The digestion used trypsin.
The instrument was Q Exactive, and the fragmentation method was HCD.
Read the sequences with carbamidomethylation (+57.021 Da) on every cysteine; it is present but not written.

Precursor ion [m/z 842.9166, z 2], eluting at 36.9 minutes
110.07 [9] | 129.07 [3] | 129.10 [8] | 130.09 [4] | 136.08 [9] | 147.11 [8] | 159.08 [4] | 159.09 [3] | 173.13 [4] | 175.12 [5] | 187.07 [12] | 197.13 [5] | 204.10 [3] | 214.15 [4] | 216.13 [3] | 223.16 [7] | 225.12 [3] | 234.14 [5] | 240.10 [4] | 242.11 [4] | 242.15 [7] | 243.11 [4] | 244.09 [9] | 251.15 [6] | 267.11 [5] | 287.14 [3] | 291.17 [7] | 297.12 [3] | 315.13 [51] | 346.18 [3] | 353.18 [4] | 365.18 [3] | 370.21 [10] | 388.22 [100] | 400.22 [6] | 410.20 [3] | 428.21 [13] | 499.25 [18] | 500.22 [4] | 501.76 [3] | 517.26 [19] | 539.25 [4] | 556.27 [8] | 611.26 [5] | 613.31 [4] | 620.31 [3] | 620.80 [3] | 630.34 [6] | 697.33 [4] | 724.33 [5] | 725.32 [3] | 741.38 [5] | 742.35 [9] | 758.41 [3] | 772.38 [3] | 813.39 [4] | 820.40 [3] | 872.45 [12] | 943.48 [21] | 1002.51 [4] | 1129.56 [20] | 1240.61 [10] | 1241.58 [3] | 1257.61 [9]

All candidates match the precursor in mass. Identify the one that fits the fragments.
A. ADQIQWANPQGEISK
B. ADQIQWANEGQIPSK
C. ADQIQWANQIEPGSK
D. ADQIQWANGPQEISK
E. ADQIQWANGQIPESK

ADQIQWANQIEPGSK, candidate C.

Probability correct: 99%
Interpreted peaks:
129.10	y1-H2O
130.09	y1-NH3
147.11	y1
159.08	a2
159.09	immonium W
187.07	b2
214.15	internal QI-CO
216.13	y2-H2O
234.14	y2
242.11	internal PGS
242.15	internal QI
243.11	internal NQ
244.09	internal DQ
287.14	a3
291.17	y3
297.12	b3-H2O
315.13	b3
370.21	y4-H2O
388.22	y4
400.22	a4
410.20	b4-H2O
428.21	b4
499.25	y5-H2O
500.22	internal QWAN
517.26	y5
539.25	b5-NH3
556.27	b5
620.31	y11-H2O++
620.80	y11-NH3++
630.34	y6
724.33	b6-H2O
725.32	b6-NH3
741.38	y7-NH3
742.35	b6
813.39	b7
872.45	y8
943.48	y9
1129.56	y10
1257.61	y11